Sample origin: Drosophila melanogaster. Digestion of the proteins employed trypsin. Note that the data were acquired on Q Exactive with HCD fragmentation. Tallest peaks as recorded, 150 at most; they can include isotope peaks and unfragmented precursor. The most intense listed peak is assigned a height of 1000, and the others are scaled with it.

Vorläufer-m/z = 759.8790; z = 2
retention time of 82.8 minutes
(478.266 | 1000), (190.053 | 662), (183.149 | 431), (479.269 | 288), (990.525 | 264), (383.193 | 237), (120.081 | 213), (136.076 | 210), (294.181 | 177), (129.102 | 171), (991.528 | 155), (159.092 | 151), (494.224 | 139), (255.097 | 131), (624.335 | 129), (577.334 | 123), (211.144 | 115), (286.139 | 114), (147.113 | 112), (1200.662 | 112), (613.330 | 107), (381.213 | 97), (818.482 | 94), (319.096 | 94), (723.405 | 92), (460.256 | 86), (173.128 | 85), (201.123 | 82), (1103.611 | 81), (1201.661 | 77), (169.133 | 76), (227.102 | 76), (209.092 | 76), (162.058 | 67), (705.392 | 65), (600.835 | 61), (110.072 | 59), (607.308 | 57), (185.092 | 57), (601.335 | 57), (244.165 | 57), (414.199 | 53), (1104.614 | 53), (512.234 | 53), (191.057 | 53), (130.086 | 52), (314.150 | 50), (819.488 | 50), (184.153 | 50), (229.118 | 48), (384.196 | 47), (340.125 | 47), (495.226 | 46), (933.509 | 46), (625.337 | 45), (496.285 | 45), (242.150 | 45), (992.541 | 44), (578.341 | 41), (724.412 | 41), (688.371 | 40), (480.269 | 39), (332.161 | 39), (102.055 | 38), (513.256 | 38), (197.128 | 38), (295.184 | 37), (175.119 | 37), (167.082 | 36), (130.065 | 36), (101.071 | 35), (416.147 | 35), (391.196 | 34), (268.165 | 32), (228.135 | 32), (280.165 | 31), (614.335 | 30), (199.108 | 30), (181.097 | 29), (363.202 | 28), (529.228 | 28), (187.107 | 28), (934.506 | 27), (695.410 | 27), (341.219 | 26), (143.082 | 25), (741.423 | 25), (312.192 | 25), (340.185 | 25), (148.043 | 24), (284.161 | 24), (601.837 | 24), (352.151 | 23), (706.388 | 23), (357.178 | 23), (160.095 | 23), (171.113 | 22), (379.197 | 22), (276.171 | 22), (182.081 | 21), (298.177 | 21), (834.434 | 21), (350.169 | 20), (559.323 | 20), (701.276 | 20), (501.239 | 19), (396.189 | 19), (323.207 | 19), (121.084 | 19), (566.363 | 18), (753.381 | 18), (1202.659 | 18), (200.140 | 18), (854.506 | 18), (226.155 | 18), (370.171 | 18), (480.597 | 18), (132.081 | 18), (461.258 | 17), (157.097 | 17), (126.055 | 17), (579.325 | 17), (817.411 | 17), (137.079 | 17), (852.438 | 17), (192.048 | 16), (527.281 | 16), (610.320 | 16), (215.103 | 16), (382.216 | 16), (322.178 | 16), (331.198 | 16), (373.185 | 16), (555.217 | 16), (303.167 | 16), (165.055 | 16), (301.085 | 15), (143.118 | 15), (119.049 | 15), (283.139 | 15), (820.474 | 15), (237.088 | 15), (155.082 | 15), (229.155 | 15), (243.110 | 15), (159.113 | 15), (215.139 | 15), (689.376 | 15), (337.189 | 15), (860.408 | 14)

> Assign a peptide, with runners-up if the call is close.
(+42.01)-M(+15.99)EPIGDLQVPSFK
Posterior probability: 0.99

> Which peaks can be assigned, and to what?
101.071  immonium Q
102.055  immonium E
120.081  immonium F
121.084  immonium F isotope
129.102  y1-H2O+
130.086  y1-NH3+
143.118  int IG-CO
147.113  y1+
157.097  int PS-CO
162.058  a1+
167.082  int PS-H2O
169.133  int VP-CO
171.113  int IG
183.149  int PI-CO
184.153  int PI-CO isotope
185.092  int PS
190.053  b1+
191.057  b1+ isotope
197.128  int VP
199.108  int EP-CO
200.140  int QV-CO
201.123  int DL-CO
209.092  int EP-H2O
211.144  int PI
227.102  int EP
228.135  int QV
229.118  int DL
242.150  int LQ
255.097  b2-CH4SO+
268.165  int PIG
276.171  y2-H2O+
284.161  int VPS
286.139  int IGD
294.181  y2+
295.184  y2+ isotope
301.085  b2-H2O+
314.150  int PSF-H2O
319.096  b2+
322.178  int EPI-H2O
332.161  int PSF
340.185  int EPI
341.219  int LQV
352.151  b3-CH4SO+
357.178  int DLQ
363.202  y3-H2O+
381.213  y3+
382.216  y3+ isotope
383.193  int PIGD
384.196  int PIGD isotope
414.199  int GDLQ
416.147  b3+
460.256  y4-H2O+
461.258  y4-H2O+ isotope
478.266  y4+
479.269  y4+ isotope
480.269  y4+ 2nd isotope
501.239  a4+
529.228  b4+
559.323  y5-H2O+
577.334  y5+
578.341  y5+ isotope
600.835  y11++
601.335  y11++ isotope
601.837  y11++ 2nd isotope
624.335  int PIGDLQ
625.337  int PIGDLQ isotope
688.371  y6-NH3+
689.376  y6-NH3+ isotope
701.276  b6+
705.392  y6+
818.482  y7+
819.488  y7+ isotope
933.509  y8+
934.506  y8+ isotope
990.525  y9+
991.528  y9+ isotope
1103.611  y10+
1104.614  y10+ isotope
1200.662  y11+
1201.661  y11+ isotope
1202.659  y11+ 2nd isotope

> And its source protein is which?
RNA helicase (fs(1)Yb, A0A075BHV8), residues 1 to 13 (not unique: other genes encoding it, 1).

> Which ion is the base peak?
The annotation at m/z 478.266 is y4+, which stands for the last 4 residues (PSFK), charge 1+.